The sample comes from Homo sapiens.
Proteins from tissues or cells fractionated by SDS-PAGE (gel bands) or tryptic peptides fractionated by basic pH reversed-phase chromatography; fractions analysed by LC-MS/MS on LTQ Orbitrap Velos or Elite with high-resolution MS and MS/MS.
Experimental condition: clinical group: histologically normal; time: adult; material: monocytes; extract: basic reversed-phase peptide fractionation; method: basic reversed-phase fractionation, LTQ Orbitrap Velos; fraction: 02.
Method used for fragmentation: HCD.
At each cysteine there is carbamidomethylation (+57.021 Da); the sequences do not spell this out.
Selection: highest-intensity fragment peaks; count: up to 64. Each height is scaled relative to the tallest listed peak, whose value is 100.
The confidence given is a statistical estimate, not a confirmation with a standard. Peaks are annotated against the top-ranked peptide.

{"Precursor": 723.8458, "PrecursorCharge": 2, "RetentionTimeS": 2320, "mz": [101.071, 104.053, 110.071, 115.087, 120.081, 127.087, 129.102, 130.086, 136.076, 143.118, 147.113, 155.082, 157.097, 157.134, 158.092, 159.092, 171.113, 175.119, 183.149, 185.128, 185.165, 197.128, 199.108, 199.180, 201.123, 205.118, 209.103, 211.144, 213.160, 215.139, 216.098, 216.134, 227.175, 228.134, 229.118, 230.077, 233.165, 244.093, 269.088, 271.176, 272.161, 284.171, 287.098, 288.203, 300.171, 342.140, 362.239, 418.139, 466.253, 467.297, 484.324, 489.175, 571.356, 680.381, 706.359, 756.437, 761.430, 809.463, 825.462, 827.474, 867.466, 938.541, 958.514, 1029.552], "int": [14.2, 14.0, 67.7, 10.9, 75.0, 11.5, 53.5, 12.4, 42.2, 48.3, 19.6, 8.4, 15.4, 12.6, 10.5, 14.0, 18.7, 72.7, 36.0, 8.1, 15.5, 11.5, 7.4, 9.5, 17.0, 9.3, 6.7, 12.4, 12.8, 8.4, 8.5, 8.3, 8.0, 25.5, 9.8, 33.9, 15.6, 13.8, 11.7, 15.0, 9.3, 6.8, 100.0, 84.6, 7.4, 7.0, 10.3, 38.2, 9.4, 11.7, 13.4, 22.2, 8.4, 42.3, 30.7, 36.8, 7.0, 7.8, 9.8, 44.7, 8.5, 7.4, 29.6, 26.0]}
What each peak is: immonium Q (101.071), immonium M (104.053), y1-NH3 (158.092), y1 (175.119), internal VL-CO (185.165), internal PV (197.128), internal VL (213.160), internal QS (216.098), b2 (230.077), b3-H2O (269.088), y2-NH3 (271.176), b3 (287.098), y2 (288.203), b4 (418.139), y4-NH3 (467.297), y4 (484.324), b5 (489.175), y5 (571.356), y7 (756.437), y8-H2O (809.463), y8 (827.474), y9 (958.514), y10 (1029.552)
ID: (carb)-DAGMAMAGQSPVLR
How sure: 99%
PTMs: carbamylation on the N-terminus
Error: +1.1 ppm
Explained intensity: 46%
Bond coverage: 10 of 13
From protein: Polypyrimidine tract-binding protein 1 (PTBP1, P26599)
Residues whose order the peaks leave open: D1-A2, G8-Q9, P11-V12